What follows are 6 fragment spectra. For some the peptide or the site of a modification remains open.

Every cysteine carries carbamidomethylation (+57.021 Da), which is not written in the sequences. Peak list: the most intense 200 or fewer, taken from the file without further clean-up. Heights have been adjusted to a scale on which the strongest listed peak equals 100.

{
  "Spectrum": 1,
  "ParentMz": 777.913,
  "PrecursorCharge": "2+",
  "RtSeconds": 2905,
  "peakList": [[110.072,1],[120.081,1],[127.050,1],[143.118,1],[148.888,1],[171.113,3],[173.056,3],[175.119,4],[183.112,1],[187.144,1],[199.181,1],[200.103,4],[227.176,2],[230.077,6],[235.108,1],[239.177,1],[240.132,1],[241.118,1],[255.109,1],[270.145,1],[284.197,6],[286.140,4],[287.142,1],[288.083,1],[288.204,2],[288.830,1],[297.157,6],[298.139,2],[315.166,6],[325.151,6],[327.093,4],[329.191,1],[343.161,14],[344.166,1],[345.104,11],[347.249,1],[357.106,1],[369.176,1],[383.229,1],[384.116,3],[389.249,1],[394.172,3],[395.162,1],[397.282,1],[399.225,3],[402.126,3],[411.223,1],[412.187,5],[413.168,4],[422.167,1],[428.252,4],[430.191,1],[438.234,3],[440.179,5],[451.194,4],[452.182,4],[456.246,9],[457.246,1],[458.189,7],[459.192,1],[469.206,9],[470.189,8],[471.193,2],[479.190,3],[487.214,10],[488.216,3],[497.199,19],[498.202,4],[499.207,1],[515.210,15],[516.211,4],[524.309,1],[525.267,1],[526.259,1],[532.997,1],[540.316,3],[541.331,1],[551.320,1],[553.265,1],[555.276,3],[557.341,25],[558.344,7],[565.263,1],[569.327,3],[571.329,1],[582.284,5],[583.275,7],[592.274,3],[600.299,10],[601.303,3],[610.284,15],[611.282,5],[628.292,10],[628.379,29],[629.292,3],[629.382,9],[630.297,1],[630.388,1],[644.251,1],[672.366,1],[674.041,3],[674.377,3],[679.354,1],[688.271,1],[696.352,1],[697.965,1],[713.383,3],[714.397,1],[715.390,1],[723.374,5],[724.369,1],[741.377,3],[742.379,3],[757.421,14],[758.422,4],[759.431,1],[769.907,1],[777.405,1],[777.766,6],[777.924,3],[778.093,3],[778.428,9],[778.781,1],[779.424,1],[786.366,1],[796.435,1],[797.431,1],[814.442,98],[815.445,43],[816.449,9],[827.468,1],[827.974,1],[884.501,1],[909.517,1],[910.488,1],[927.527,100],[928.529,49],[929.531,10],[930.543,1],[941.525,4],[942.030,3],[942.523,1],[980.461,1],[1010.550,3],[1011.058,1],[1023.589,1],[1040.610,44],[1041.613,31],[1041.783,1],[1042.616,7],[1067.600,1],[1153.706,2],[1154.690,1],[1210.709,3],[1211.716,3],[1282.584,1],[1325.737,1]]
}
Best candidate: GDGDGLILGEAPATLR 0.99
Mods: none | Intensity explained: 77% | Cleavages seen: 13 of 15 | Organism: Homo sapiens
Peak labels:
y1	175.119
y2	288.204
y3	389.249
y5	557.341
y6	628.379
y7	757.421
y8	814.442
y9	927.527
y10	1040.610
y12	1210.709
y13	1325.737
b2	173.056
b3	230.077
b4	345.104
b5	402.126
b6	515.210
b7	628.292
b8	741.377
y5-NH3	540.316
y8-H2O	796.435
y9-H2O	909.517
y10-NH3	1023.589
b4-H2O	327.093
b5-H2O	384.116
b6-H2O	497.199
b7-H2O	610.284
b8-H2O	723.374
b11-H2O	980.461
a6	487.214
a7	600.299
a8	713.383
int GL-CO	143.118
int GL	171.113
int LI-CO	199.181
int LI	227.176
int APA	240.132
int PAT	270.145
int GLI	284.197
int DGL	286.140
int DGD	288.083
int EAP	298.139
int GDGL	343.161
int EAPA	369.176
int PATL	383.229
int GLIL	397.282
int DGLI	399.225
int DGL M+1	287.142
int GDGL M+1	344.166
a6 M+1	488.216
b6-H2O M+1	498.202
b6-H2O M+2	499.207
b6 M+1	516.211
y5 M+1	558.344
a7 M+1	601.303
b7-H2O M+1	611.282
b7 M+1	629.292
y6 M+1	629.382
b7 M+2	630.297
y6 M+2	630.388
b8 M+1	742.379
y7 M+1	758.422
y7 M+2	759.431
y8 M+1	815.445
y8 M+2	816.449
y9 M+1	928.529
y9 M+2	929.531
y9 M+3	930.543
y10 M+1	1041.613
y10 M+2	1042.616
y12 M+1	1211.716

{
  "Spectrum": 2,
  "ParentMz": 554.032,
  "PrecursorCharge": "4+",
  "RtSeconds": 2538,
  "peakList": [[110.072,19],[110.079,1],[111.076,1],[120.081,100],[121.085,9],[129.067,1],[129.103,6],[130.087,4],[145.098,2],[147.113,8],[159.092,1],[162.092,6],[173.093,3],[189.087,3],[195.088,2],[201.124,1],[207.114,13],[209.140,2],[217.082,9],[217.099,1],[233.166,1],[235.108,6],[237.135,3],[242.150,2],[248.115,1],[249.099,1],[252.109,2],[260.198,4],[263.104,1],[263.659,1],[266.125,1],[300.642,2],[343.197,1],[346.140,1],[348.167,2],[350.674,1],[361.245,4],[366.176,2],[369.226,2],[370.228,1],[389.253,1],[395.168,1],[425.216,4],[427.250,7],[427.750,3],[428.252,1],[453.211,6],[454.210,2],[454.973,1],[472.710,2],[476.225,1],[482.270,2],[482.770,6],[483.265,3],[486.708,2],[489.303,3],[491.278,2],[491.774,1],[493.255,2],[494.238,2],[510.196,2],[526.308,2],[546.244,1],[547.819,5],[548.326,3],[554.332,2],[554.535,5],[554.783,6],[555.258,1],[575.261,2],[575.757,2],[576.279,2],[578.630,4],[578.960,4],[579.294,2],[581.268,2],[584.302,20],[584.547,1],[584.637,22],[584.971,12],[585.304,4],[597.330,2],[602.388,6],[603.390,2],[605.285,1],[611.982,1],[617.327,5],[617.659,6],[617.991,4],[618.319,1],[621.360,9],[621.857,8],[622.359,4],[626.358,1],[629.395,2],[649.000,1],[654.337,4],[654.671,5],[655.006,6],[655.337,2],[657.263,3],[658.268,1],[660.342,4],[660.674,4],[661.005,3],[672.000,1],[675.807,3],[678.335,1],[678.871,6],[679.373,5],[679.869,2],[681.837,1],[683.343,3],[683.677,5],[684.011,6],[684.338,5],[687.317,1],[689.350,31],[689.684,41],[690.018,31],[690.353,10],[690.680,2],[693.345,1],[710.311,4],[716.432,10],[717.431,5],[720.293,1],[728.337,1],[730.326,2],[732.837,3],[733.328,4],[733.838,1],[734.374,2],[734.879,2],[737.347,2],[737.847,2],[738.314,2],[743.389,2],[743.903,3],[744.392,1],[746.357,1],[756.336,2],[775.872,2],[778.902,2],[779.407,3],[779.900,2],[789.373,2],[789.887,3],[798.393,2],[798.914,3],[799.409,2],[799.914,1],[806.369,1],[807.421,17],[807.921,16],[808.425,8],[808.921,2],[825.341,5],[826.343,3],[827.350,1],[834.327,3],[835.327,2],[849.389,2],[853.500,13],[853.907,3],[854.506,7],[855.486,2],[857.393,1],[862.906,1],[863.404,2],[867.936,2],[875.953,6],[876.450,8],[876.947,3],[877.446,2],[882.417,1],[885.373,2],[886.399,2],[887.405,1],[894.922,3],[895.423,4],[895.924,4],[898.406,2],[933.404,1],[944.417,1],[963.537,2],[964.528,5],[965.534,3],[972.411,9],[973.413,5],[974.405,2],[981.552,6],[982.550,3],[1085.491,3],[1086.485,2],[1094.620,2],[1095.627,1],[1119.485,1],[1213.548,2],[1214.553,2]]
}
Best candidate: FSEVHGAEN(+0.98)FIQHNLQTLK 0.99
Mods: deamidation on N9 | Intensity explained: 75% | Cleavages seen: 18 of 18 | Organism: Homo sapiens
Peak labels:
y1	147.113
y2	260.198
y3	361.245
y4	489.303
y5	602.388
y6	716.432
y7	853.500
y7 2+	427.250
y8	981.552
y8 2+	491.278
y9	1094.620
y9 2+	547.819
y10 2+	621.360
y11 2+	678.871
y12 2+	743.389
y13 2+	778.902
y14 2+	807.421
y15 2+	875.953
y15 3+	584.302
y16 3+	617.327
y17 3+	660.342
y18 3+	689.350
b2	235.108
b5 2+	300.642
b7	728.337
b8	857.393
b9	972.411
b9 2+	486.708
b10	1119.485
b14 2+	806.369
b15 2+	862.906
y1-H2O	129.103
y1-NH3	130.087
y8-H2O	963.537
y8-NH3	964.528
y8-H2O 2+	482.270
y8-NH3 2+	482.770
y12-H2O 2+	734.374
y14-NH3 2+	798.914
b2-H2O	217.099
b3-H2O	346.140
b11-H2O	1214.553
b15-H2O 2+	853.907
a2	207.114
a9	944.417
int GA	129.067
int SE-CO	189.087
int HG	195.088
int VH-CO	209.140
int SE	217.082
int VH	237.135
int IQ	242.150
int HN	252.109
int N(+0.98)F	263.104
int QH	266.125
int LQT	343.197
int EVH-H2O	348.167
int EVH	366.176
int HGAE	395.168
int SEVH	453.211
int IQHN	493.255
imm. H	110.072
imm. F	120.081
imm. H M+1	111.076
imm. F M+1	121.085
y7 2+ M+1	427.750
y7 2+ M+2	428.252
int SEVH M+1	454.210
y9 2+ M+1	548.326
y15 3+ M+1	584.637
y15 3+ M+2	584.971
y15 3+ M+3	585.304
y5 M+1	603.390
y16 3+ M+1	617.659
y16 3+ M+2	617.991
y10 2+ M+1	621.857
y10 2+ M+2	622.359
y17 3+ M+1	660.674
y17 3+ M+2	661.005
y11 2+ M+1	679.373
y11 2+ M+2	679.869
y18 3+ M+1	689.684
y18 3+ M+2	690.018
y18 3+ M+3	690.353
y6 M+1	717.431
y12-H2O 2+ M+1	734.879
y13 2+ M+1	779.407
y14-NH3 2+ M+1	799.409
y14-NH3 2+ M+2	799.914
y14 2+ M+1	807.921
y14 2+ M+2	808.425
y14 2+ M+3	808.921
y7 M+1	854.506
y15 2+ M+1	876.450
y15 2+ M+2	876.947
y15 2+ M+3	877.446
y8-NH3 M+1	965.534
b9 M+1	973.413
y8 M+1	982.550
y9 M+1	1095.627

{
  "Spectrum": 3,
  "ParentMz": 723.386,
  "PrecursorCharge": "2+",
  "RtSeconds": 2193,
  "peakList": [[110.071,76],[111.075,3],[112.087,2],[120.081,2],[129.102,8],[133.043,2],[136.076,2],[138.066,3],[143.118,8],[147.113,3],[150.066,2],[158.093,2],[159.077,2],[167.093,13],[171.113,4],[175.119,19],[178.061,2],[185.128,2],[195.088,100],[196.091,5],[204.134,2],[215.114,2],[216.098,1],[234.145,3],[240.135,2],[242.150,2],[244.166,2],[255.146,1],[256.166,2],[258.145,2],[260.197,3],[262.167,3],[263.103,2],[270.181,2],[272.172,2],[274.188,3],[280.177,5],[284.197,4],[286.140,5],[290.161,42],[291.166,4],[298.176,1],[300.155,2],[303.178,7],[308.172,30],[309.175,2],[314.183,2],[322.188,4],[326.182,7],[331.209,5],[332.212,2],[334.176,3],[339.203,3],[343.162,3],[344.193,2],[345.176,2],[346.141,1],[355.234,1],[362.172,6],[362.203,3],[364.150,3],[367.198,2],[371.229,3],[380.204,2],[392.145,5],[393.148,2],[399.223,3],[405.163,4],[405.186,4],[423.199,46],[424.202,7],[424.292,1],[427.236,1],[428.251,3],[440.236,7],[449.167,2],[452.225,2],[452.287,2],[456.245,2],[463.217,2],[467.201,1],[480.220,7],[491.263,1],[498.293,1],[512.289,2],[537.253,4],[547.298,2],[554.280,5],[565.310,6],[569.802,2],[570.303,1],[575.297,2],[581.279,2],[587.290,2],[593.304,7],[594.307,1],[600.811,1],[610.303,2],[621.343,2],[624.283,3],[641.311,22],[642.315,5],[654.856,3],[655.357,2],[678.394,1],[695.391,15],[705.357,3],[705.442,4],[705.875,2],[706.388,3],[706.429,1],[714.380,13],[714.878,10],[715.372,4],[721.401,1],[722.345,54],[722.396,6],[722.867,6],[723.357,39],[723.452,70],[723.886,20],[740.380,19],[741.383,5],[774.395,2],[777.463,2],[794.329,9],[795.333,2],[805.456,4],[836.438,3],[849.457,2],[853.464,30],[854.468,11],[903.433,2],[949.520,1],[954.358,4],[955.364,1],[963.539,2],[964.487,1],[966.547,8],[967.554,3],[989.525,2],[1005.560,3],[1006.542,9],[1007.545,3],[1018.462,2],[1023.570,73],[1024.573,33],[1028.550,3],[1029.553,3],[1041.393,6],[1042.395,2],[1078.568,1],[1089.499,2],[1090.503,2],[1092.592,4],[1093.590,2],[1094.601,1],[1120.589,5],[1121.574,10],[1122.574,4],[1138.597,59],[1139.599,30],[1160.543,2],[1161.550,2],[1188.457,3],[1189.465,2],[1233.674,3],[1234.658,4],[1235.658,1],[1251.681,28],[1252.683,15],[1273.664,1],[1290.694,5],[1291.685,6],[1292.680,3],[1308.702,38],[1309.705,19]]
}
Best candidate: HGLN(+0.98)GILVSNHGAR 0.99
Mods: deamidation on N4 | Intensity explained: 67% | Cleavages seen: 13 of 13 | Organism: Homo sapiens
Peak labels:
y1	175.119
y3	303.178
y4	440.236
y5	554.280
y6	641.311
y7	740.380
y8	853.464
y8 2+	427.236
y9	966.547
y10	1023.570
y10 2+	512.289
y11	1138.597
y11 2+	569.802
y12	1251.681
y13	1308.702
y13 2+	654.856
b2	195.088
b3	308.172
b4	423.199
b5	480.220
b6	593.304
b7	706.388
b8	805.456
b12 2+	600.811
y1-NH3	158.093
y5-NH3	537.253
y6-NH3	624.283
y8-NH3	836.438
y9-NH3	949.520
y10-H2O	1005.560
y11-H2O	1120.589
y11-NH3	1121.574
y12-H2O	1233.674
y12-NH3	1234.658
y13-H2O	1290.694
y13-NH3	1291.685
b3-H2O	290.161
b4-H2O	405.186
b6-H2O	575.297
a2	167.093
a3	280.177
a5	452.225
a6	565.310
a7	678.394
a8	777.463
parent-H2O 2+	714.380
int GL-CO	143.118
int GL	171.113
int GIL	284.197
int GLN(+0.98)	286.140
int GLN(+0.98)G	343.162
int LN(+0.98)GI	399.223
imm. H	110.071
imm. R-NH3	112.087
imm. H M+1	111.075
b2 M+1	196.091
b3-H2O M+1	291.166
b3 M+1	309.175
b4 M+1	424.202
y11 2+ M+1	570.303
b6 M+1	594.307
y6 M+1	642.315
y13 2+ M+1	655.357
parent-H2O 2+ M+1	714.878
y7 M+1	741.383
y8 M+1	854.468
y9 M+1	967.554
y10 M+1	1024.573
y11-NH3 M+1	1122.574
y11 M+1	1139.599
y12-NH3 M+1	1235.658
y12 M+1	1252.683
y13-NH3 M+1	1292.680
y13 M+1	1309.705

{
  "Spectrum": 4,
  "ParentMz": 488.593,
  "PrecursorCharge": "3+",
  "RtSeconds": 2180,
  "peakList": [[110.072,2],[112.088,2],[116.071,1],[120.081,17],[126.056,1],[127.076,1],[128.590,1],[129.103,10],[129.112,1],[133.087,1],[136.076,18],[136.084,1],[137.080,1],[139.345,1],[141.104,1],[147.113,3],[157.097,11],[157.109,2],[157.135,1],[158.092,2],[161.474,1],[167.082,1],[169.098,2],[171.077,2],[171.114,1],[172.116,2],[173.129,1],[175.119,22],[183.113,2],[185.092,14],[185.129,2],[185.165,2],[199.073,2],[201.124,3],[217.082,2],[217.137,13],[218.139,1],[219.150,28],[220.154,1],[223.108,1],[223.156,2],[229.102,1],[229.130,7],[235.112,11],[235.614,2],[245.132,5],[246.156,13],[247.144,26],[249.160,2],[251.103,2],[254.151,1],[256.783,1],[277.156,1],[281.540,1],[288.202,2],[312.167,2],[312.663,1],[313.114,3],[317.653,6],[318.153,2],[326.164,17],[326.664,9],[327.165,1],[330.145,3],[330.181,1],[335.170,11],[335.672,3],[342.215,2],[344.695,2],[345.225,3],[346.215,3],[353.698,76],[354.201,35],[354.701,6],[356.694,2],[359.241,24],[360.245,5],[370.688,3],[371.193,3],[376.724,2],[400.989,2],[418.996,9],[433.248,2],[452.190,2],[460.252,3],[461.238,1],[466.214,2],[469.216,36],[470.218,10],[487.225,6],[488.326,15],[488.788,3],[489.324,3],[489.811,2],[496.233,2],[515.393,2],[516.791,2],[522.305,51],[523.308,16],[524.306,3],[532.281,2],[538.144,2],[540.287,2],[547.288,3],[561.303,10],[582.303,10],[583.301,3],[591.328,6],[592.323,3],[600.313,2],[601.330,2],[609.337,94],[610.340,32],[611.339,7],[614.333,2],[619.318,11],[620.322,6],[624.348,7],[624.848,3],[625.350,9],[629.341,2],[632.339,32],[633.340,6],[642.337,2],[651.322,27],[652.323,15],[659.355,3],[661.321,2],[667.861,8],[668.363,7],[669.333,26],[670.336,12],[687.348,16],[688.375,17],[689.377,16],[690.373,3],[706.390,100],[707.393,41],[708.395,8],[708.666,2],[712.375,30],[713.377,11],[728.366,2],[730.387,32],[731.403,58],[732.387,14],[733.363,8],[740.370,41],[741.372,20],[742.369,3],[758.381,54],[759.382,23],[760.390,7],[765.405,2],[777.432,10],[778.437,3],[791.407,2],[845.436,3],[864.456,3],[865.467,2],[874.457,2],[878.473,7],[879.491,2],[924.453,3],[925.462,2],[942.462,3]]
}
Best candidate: ESNRLSAPSYLAR 0.99
Mods: none | Intensity explained: 67% | Cleavages seen: 10 of 12 | Organism: Homo sapiens
Peak labels:
y1	175.119
y2	246.156
y3	359.241
y4	522.305
y5	609.337
y6	706.390
y6 2+	353.698
y7	777.432
y8	864.456
y11 2+	624.348
y12 2+	667.861
b2	217.082
b5	600.313
b6	687.348
b7	758.381
b9	942.462
y1-H2O	157.109
y1-NH3	158.092
y2-NH3	229.130
y3-NH3	342.215
y5-H2O	591.328
y6-H2O	688.375
y6-H2O 2+	344.695
y12-NH3 2+	659.355
b2-H2O	199.073
b3-H2O	313.114
b4-H2O	469.216
b4-H2O 2+	235.112
b5-H2O	582.303
b6-H2O	669.333
b6-H2O 2+	335.170
b7-H2O	740.370
b7-H2O 2+	370.688
b9-H2O	924.453
a7	730.387
parent 2+	732.387
int AP-CO	141.104
int PS-CO	157.097
int LA-CO	157.135
int PS-H2O	167.082
int AP	169.098
int LS-CO	173.129
int LS-H2O	183.113
int PS	185.092
int LA	185.129
int LS	201.124
int SY-CO	223.108
int YL-CO	249.160
int SY	251.103
int YL	277.156
int PSYL	461.238
int PSYLA	532.281
imm. R-NH3	112.088
imm. Y	136.076
imm. Y M+1	137.080
b4-H2O 2+ M+1	235.614
b6-H2O 2+ M+1	335.672
y6 2+ M+1	354.201
y6 2+ M+2	354.701
y3 M+1	360.245
b7-H2O 2+ M+1	371.193
b4-H2O M+1	470.218
y4 M+1	523.308
b5-H2O M+1	583.301
y5 M+1	610.340
y5 M+2	611.339
y11 2+ M+1	624.848
y12 2+ M+1	668.363
b6-H2O M+1	670.336
y6 M+1	707.393
y6 M+2	708.395
b7-H2O M+1	741.372
b7-H2O M+2	742.369
b7 M+1	759.382
b7 M+2	760.390
y7 M+1	778.437
y8 M+1	865.467
b9-H2O M+1	925.462

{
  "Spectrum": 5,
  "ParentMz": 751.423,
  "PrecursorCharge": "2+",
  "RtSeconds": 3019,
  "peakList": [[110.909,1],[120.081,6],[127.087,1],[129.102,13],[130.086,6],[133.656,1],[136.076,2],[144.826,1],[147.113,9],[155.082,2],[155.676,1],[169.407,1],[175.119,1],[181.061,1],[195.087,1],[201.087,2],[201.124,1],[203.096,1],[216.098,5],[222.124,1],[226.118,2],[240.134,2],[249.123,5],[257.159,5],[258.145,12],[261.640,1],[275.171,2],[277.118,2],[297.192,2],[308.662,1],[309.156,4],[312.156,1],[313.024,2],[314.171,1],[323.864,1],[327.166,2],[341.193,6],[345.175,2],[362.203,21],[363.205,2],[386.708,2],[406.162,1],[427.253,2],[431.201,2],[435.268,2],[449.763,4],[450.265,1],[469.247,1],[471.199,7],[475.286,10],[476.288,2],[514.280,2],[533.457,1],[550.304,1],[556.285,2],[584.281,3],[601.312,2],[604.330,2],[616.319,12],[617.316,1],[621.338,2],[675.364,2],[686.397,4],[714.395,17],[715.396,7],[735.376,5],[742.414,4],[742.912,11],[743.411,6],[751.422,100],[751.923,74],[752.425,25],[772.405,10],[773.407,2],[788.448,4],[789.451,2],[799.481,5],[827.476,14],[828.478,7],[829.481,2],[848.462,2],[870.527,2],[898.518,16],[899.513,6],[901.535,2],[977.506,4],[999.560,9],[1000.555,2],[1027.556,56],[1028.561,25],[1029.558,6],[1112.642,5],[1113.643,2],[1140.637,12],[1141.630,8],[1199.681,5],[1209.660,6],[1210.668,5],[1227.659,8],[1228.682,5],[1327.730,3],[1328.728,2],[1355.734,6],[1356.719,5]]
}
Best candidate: (-17.03)-QYRGIILAEISQK 0.99
Mods: cyclisation to pyroglutamate on the N-terminus | Intensity explained: 83% | Cleavages seen: 9 of 12 | Organism: Homo sapiens
Peak labels:
y1	147.113
y2	275.171
y3	362.203
y4	475.286
y5	604.330
y6	675.364
y7	788.448
y8	901.535
b3	431.201
b5	601.312
b6	714.395
b7	827.476
b8	898.518
b8 2+	449.763
b9	1027.556
b9 2+	514.280
b10	1140.637
b11	1227.659
b12	1355.734
y1-H2O	129.102
y1-NH3	130.086
y2-H2O	257.159
y2-NH3	258.145
y3-NH3	345.175
b4-NH3	471.199
b5-NH3	584.281
b11-H2O	1209.660
a6	686.397
a7	799.481
a9	999.560
a10	1112.642
a11	1199.681
a12	1327.730
parent-H2O 2+	742.414
parent-NH3 2+	742.912
parent 2+	751.422
int AE	201.087
int IS	201.124
int SQ	216.098
int LAE	314.171
int ILAE	427.253
imm. Y	136.076
y3 M+1	363.205
b8 2+ M+1	450.265
y4 M+1	476.288
b6 M+1	715.396
parent-NH3 2+ M+1	743.411
parent 2+ M+1	751.923
parent 2+ M+2	752.425
y7 M+1	789.451
b7 M+1	828.478
b7 M+2	829.481
a9 M+1	1000.555
b9 M+1	1028.561
b9 M+2	1029.558
a10 M+1	1113.643
b10 M+1	1141.630
b11-H2O M+1	1210.668
a12 M+1	1328.728

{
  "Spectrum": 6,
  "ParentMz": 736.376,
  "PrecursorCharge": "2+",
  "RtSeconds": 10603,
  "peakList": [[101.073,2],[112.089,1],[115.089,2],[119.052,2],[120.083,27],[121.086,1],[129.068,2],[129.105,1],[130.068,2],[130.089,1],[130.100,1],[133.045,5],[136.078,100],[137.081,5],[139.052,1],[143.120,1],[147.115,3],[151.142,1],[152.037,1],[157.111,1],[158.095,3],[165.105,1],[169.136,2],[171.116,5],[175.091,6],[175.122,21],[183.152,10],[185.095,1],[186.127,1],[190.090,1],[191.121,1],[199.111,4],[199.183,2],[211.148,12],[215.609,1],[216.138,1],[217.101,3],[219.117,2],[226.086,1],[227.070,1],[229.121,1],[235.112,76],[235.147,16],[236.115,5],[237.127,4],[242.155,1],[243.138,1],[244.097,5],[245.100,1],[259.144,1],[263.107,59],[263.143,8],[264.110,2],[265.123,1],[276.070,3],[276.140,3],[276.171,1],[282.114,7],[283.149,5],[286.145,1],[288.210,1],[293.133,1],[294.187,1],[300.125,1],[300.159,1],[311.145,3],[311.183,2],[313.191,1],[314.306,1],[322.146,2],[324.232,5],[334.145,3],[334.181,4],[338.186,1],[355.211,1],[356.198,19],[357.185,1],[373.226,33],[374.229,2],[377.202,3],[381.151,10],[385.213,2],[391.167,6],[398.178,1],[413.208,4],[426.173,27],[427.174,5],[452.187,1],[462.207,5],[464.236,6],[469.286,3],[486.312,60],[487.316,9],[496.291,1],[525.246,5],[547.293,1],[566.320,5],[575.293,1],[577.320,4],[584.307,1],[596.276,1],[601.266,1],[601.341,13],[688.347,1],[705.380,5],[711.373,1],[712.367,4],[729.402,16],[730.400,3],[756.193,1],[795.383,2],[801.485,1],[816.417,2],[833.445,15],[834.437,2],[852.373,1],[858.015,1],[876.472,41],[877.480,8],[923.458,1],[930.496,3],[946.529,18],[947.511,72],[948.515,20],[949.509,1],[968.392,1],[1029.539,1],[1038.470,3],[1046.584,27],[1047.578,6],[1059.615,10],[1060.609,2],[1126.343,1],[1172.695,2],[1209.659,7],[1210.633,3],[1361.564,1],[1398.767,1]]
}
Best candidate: VYYVATSSDQ(+0.98)PLK 0.45; alternatively VYYVATSSDQPLK with an M+1 precursor 0.40; alternatively another sequence or form 0.15
Either deamidation, or the instrument picked a heavier isotope.
Organism: Homo sapiens
Peak labels (top candidate):
y1	147.115
y6	688.347
b2	263.143
a2	235.147
imm. Y	136.078
imm. Y M+1	137.081

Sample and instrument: The sample was sourced from Homo sapiens. Digested with trypsin. The peptide ions were fragmented by HCD.